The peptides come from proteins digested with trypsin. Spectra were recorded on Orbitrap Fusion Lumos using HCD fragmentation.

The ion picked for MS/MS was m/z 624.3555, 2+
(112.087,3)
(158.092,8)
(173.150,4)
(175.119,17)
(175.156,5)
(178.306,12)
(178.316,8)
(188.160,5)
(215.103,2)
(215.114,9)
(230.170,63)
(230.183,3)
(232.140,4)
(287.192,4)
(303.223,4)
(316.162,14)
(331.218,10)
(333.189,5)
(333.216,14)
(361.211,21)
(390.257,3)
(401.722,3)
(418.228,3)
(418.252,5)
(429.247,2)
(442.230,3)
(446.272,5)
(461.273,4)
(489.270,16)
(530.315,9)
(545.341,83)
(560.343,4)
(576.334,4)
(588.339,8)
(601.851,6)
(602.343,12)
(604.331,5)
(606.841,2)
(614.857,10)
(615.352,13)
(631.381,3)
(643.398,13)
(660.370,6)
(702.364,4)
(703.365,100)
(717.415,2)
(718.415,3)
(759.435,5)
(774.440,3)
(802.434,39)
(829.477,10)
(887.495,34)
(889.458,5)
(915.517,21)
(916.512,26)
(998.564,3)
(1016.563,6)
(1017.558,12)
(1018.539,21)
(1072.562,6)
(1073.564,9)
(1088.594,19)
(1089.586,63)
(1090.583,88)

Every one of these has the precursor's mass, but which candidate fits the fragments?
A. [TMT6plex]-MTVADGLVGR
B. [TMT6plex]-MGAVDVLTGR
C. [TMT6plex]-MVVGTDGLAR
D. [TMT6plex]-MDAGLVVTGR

Option B: [TMT6plex]-MGAVDVLTGR.

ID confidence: 99%
Peak identities: 175.119 (y1 +R); 232.140 (y2 +G); 333.189 (y3 +T); 446.272 (y4 +L); 545.341 (y5 +V); 660.370 (y6 +D); 759.435 (y7 +V); 887.495 (y9 +GA); 361.211 (b1 +[TMT6plex]-M); 418.228 (b2 +G); 489.270 (b3 +A); 588.339 (b4 +V); 703.365 (b5 +D); 802.434 (b6 +V); 915.517 (b7 +L); 1016.563 (b8 +T); 158.092 (y1-NH3); 215.114 (y2-NH3); 316.162 (y3-NH3); 429.247 (y4-NH3); 998.564 (b8-H2O); 333.216 (a1); 461.273 (a3); 560.343 (a4); 774.440 (a6); 615.352 (precursor-H2O++); 215.103 (int. VD); 112.087 (imm. R-NH3); 230.170 (whole tag)